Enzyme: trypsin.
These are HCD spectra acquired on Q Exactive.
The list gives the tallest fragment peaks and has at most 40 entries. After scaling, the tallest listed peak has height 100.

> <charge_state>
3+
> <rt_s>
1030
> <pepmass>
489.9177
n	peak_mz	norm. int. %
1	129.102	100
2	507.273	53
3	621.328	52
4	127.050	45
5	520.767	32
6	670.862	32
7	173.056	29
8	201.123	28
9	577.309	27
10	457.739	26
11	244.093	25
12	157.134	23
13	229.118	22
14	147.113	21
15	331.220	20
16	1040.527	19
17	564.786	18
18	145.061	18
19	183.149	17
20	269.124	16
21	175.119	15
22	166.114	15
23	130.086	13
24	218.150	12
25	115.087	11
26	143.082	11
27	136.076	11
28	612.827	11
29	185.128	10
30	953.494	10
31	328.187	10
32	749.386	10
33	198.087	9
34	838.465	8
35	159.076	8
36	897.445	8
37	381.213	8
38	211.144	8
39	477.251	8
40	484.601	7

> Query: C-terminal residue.
Lysine, K.

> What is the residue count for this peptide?
It has 14 residues.

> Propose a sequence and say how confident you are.
GDAALSDTDKLYAK
Confidence: high

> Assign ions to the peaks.
m/z 129.10: y1-H2O
m/z 520.77: y9++
m/z 173.06: b2
m/z 201.12: y2-NH3
m/z 577.31: y10++
m/z 244.09: b3
m/z 147.11: y1
m/z 1040.53: y9
m/z 145.06: a2
m/z 130.09: y1-NH3
m/z 218.15: y2
m/z 136.08: imm(Y)
m/z 612.83: y11++
m/z 953.49: y8
m/z 838.47: y7
m/z 381.21: y3
m/z 477.25: y8++

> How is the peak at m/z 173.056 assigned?
Ion b2 is the peak at m/z 173.056: the first 2 residues (GD), charge 1+.

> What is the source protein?
V-type ATP synthase beta chain (atpB, A3DHP1, Acetivibrio thermocellus), residues 390 to 403.

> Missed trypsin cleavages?
Missed after K10; count 1.

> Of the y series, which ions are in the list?
y1, y2, y3, y7, y8, y9, y10 and y11.